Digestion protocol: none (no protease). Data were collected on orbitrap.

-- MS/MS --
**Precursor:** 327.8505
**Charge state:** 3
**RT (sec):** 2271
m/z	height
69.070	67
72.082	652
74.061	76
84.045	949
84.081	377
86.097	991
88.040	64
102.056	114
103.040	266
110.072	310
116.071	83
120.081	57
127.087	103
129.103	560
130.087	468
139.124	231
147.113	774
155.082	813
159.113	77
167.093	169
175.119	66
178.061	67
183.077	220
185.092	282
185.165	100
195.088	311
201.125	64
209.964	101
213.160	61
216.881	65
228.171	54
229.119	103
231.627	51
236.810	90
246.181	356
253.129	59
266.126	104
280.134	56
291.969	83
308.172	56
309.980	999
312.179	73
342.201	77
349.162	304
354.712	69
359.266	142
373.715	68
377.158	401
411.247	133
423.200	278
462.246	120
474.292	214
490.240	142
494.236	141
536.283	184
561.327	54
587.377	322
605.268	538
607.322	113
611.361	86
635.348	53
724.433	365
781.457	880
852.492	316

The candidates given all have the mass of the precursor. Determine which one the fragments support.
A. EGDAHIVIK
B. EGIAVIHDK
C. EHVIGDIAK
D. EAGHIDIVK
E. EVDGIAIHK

Answer: D (EAGHIDIVK).

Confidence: secure, 99%
What each peak is: 147.113 y1, 74.061 y1++, 246.181 y2, 359.266 y3, 474.292 y4, 587.377 y5, 724.433 y6, 781.457 y7, 852.492 y8, 129.103 y1-H2O, 130.087 y1-NH3, 228.171 y2-H2O, 183.077 b2-H2O, 377.158 b4-H2O, 490.240 b5-H2O, 605.268 b6-H2O, 102.056 a1, 167.093 internal-GH-CO, 185.165 internal-IV-CO, 195.088 internal-GH, 201.125 internal-ID-CO, 213.160 internal-IV, 229.119 internal-ID, 266.126 internal-AGH, 308.172 internal-GHI, 342.201 internal-IDI, 423.200 internal-GHID, 72.082 Imm-V, 84.045 Imm-E-H2O, 84.081 Imm-K-NH3, 86.097 Imm-L/I, 88.040 Imm-D, 110.072 Imm-H